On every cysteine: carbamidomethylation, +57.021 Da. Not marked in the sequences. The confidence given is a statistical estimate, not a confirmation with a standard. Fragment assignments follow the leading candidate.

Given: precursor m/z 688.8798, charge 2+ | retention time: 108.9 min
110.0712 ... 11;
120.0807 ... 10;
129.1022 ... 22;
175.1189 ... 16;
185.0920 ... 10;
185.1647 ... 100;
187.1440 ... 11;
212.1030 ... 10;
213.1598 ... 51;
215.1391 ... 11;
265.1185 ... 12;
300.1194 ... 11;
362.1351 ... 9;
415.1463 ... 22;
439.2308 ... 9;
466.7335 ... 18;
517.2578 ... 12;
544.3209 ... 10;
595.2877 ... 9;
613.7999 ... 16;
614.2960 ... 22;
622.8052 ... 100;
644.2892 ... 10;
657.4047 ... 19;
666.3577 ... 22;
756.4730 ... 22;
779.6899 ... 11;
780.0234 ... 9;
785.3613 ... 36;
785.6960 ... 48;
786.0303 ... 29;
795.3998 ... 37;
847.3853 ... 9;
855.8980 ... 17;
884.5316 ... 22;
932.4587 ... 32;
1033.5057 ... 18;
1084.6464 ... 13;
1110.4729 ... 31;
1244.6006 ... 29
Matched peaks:
* 175.1189 = y1
* 544.3209 = y4
* 657.4047 = y5
* 756.4730 = y6
* 884.5316 = y7
* 1084.6464 = y9
* 362.1351 = b3-H2O
* 265.1185 = a2
Peptide call: EYSLQVLK[Propionyl]NAR
Confidence: toss-up, 40%
Not ruled out: something unlisted (toss-up, 60%)
Precursor neutral mass: 1375.745 Da

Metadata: The study's record names Escherichia coli and Homo sapiens. Live, formaldehyde-fixed or fixed+permeabilized A549 cells labeled with 1 mM NHS ester for 30 min, Tris-quenched, formaldehyde reversed by boiling, SP3 cleanup, trypsin digest, C18 ZipTip; nanoLC C18 50 cm, Orbitrap Eclipse DDA stepped HCD. Sample details: strain: A549; material: cells; treatment: 4% formaldehyde fixation; dose: 1 mM labeling reagent; time: 30 min labeling; medium: Ham's F-12K with 10% FBS. Digested with trypsin. Spectra were recorded on Orbitrap Eclipse using HCD fragmentation.